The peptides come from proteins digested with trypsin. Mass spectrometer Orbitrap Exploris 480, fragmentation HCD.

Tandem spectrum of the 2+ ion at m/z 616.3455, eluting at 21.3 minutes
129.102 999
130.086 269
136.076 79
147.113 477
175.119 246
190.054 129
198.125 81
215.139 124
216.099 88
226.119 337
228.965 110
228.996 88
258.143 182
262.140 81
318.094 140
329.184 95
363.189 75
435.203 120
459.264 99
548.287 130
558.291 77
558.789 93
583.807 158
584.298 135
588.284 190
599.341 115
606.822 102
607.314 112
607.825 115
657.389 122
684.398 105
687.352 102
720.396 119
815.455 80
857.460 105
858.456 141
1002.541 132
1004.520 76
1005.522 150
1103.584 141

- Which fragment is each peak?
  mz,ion
147.113,y(1) +K
435.203,y(3) +C[Carbamidomethyl]Q
548.287,y(4) +I
1002.541,y(9)
1103.584,y(10) +T
684.398,b(7)
129.102,y(1)-H2O
130.086,y(1)-NH3
258.143,y(2)-NH3
857.460,y(7)-NH3

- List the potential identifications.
  KTGANVIIC[Carbamidomethyl]QK - 99%

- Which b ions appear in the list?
  b7.